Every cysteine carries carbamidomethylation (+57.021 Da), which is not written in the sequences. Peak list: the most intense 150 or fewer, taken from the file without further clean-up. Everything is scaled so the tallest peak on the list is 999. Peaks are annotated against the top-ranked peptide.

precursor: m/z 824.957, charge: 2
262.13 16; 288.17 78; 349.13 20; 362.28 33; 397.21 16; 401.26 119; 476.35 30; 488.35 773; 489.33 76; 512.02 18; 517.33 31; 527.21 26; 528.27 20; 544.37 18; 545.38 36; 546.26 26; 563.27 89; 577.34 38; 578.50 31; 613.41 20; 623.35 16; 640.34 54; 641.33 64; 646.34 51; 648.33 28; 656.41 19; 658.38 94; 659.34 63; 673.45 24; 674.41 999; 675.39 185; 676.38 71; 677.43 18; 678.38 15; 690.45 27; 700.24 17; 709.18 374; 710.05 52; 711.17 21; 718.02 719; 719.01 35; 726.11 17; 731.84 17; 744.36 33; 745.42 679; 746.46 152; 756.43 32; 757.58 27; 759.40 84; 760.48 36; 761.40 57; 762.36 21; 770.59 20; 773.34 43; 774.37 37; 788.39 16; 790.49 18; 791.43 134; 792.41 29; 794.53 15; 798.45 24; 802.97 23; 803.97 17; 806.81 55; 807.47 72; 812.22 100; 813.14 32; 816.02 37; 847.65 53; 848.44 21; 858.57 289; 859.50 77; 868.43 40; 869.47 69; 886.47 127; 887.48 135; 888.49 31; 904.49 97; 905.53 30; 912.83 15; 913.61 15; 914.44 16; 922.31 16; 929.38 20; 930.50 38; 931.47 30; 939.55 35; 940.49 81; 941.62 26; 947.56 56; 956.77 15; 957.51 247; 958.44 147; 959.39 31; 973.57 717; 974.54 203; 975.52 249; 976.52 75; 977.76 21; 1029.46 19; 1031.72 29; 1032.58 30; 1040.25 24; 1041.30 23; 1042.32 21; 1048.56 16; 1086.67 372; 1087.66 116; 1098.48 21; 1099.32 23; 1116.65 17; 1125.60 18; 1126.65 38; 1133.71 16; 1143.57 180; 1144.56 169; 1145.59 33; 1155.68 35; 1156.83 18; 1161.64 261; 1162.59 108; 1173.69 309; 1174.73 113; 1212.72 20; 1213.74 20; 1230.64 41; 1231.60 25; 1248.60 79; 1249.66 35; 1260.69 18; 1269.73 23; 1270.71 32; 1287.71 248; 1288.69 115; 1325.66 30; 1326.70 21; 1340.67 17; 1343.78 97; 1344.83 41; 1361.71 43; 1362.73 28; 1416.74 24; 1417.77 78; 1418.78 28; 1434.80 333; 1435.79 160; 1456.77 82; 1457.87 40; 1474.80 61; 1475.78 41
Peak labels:
- y2, 288.17
- b3, 362.28
- y3, 401.26
- b4, 476.35
- y4, 488.35
- y4 isotope, 489.33
- b5-H2O, 545.38
- b5, 563.27
- a6, 648.33
- b6-H2O, 658.38
- y5, 674.41
- y5 isotope, 675.39
- y12++, 718.02
- y6, 745.42
- y6 isotope, 746.46
- b7-H2O, 773.34
- b7, 791.43
- b7 isotope, 792.41
- y7, 858.57
- y7 isotope, 859.50
- b8-H2O, 886.47
- b8-NH3, 887.48
- b8-NH3 isotope, 888.49
- b8, 904.49
- b8 isotope, 905.53
- a9, 947.56
- b9-H2O, 957.51
- b9-H2O isotope, 958.44
- y8, 973.57
- y8 isotope, 974.54
- b9, 975.52
- b9 isotope, 976.52
- y9, 1086.67
- y9 isotope, 1087.66
- b10-H2O, 1143.57
- y10-H2O, 1155.68
- y10-H2O isotope, 1156.83
- b10, 1161.64
- b10 isotope, 1162.59
- y10, 1173.69
- y10 isotope, 1174.73
- b11-H2O, 1230.64
- b11, 1248.60
- b11 isotope, 1249.66
- y11-H2O, 1269.73
- y11-NH3, 1270.71
- y11, 1287.71
- y11 isotope, 1288.69
- b12-H2O, 1343.78
- b12, 1361.71
- b12 isotope, 1362.73
- y12-H2O, 1416.74
- y12-NH3, 1417.77
- y12-NH3 isotope, 1418.78
- y12, 1434.80
- y12 isotope, 1435.79
- b13-H2O, 1456.77
- b13, 1474.80
- b13 isotope, 1475.78
Rank 1: TIFNSLDLAWSLLR
ID confidence: very strong, 99%
Backbone bonds with an ion: 12 of 13
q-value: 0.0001
Protein match: Vacuolar proton pump subunit B (CHLRE_02g076350v5, A8IA45)
Position in protein: 466-479
Species: Chlamydomonas reinhardtii
Measured neutral mass: 1647.899 Da
Residues the ladder does not order: T1-I2

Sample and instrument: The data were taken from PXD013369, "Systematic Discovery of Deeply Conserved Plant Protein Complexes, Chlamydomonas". This one is from Chlamydomonas reinhardtii. Recorded for this sample: run type: fraction series; material: whole cells; fraction: 50. The protease here was trypsin. Precursor fragmentation: CID. Fragment tolerance: 0.5 m/z.